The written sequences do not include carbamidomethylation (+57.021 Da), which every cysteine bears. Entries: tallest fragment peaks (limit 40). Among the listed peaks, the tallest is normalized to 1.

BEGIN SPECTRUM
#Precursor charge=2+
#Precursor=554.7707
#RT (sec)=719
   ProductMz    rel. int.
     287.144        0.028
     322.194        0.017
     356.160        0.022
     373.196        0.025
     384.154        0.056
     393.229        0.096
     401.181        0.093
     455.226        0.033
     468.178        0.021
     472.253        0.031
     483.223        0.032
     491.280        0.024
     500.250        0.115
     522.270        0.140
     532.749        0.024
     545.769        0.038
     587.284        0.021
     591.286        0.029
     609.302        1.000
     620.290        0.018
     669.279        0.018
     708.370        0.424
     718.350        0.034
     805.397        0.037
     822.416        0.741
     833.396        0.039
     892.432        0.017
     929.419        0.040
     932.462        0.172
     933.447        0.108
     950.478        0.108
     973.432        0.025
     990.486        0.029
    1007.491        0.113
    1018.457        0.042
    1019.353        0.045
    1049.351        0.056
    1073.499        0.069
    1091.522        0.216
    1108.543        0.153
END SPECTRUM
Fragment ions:
* 322.194 = y(2)+
* 384.154 = b(4)-NH3+
* 393.229 = y(3)+
* 401.181 = b(4)+
* 472.253 = a(5)+
* 483.223 = b(5)-NH3+
* 500.250 = b(5)+
* 522.270 = y(4)+
* 545.769 = parent-H2O++
* 587.284 = b(6)+
* 591.286 = y(5)-H2O+
* 609.302 = y(5)+
* 708.370 = y(6)+
* 805.397 = y(7)-NH3+
* 822.416 = y(7)+
* 932.462 = y(8)-H2O+
* 933.447 = y(8)-NH3+
* 950.478 = y(8)+
* 990.486 = y(9)-NH3+
* 1007.491 = y(9)+
* 1108.543 = parent+
Proposed sequence: TGQNVSEAFR
Assignment confidence: 99%
Modifications: none
Molecular formula: C46H73N15O17
Precursor error: -3.6 ppm
Precursor neutral mass: 1107.527 Da
Order not fixed by the main ion series: F9-R10

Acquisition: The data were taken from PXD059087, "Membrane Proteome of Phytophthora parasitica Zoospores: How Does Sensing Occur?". The material is from Phytophthora nicotianae. Sample details: material: zoospore flagella membrane fraction; time: zoospore stage; medium: V8 liquid medium, then 2% water agar for 7 days, zoospores released in water; extract: membrane-enriched (Mem-PER), SDS-PAGE gel band in-gel tryptic digest. The digest was prepared with trypsin. Instrument = timsTOF Pro.